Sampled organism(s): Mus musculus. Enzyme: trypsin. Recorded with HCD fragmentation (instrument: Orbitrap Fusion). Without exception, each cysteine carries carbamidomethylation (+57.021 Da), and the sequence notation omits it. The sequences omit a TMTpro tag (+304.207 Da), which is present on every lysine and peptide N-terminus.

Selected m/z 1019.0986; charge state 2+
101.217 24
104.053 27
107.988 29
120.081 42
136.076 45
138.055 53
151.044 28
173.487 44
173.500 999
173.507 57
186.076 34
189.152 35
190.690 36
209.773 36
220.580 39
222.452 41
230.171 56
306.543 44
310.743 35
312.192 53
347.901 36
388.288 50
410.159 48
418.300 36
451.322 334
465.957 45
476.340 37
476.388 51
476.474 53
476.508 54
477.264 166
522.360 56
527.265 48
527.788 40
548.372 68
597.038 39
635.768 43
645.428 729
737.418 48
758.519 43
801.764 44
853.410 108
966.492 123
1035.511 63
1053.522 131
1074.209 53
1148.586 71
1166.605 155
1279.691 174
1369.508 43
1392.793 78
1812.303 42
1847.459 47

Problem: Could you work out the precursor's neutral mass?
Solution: Multiplying (m/z − 1.00728) by 2 gives a neutral mass of 2036.183 Da.

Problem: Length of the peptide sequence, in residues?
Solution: Peptide length = 14 residues.

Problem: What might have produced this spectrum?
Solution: GN(deam)GTSMISLIIPPK
Match confidence: confident, 98%
Alternatives: none found

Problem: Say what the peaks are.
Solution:
451.322 y(1)+
548.372 y(2)+
645.428 y(3)+
758.519 y(4)+
477.264 b(2)+
853.410 b(6)+
966.492 b(7)+
1053.522 b(8)+
1166.605 b(9)+
1279.691 b(10)+
1392.793 b(11)+
1035.511 b(8)-H2O+
1148.586 b(9)-H2O+
104.053 imm. M

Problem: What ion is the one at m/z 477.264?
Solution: m/z 477.264 represents b(2)+, namely the first 2 residues (GN), charge 1+.

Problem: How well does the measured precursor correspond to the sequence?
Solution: Theoretical m/z = 1019.0991, thus error = -0.5 ppm.

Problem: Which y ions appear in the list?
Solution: y1, y2, y3 and y4.

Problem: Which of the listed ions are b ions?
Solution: b2, b6, b7, b8, b9, b10 and b11.